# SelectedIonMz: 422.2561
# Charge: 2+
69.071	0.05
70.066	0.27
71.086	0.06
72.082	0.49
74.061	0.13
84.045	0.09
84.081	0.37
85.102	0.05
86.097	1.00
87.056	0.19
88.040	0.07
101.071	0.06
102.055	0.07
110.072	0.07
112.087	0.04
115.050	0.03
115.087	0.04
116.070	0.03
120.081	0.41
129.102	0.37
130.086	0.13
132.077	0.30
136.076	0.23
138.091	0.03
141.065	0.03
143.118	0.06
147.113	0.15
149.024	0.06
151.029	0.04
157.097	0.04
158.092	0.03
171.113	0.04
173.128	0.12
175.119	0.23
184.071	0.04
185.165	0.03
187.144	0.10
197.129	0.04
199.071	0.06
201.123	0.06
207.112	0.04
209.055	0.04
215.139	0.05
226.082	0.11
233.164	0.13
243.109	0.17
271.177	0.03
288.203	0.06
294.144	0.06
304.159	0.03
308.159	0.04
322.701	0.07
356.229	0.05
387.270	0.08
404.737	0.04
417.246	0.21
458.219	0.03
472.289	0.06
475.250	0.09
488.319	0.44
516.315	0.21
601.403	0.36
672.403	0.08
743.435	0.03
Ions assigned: 86.097 is imm. L/I; 72.082 is imm. V; 488.319 is y4; 601.403 is y5; 175.119 is y1; 87.056 is a1; 243.109 is b2; 74.061 is imm. T; 226.082 is b2-NH3; 84.045 is imm. Q-NH3; 387.270 is y3; 288.203 is y2; 101.071 is imm. Q; 356.229 is y6-H2O(2+); 112.087 is imm. R-NH3; 158.092 is y1-NH3; 271.177 is y2-NH3
Likeliest peptide: NQITVLR [0.99]
Theoretical neutral mass: 842.4974 Da; Mass error: +0.3 ppm; Neutral mass: 842.498 Da

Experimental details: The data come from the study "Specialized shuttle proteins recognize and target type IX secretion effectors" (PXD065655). Source species: Flavobacterium johnsoniae. The sample: strain: CJ1827 (streptomycin-resistant derivative of ATCC 17061); material: cell lysate; medium: Casitone Yeast Extract (CYE); extract: anti-GFP co-immunoprecipitation after DSSO cross-linking. Protease: trypsin. Instrument = Q Exactive Plus. The peak lists were processed by MaxQuant, which moves fragments of known charge to their 1+ m/z.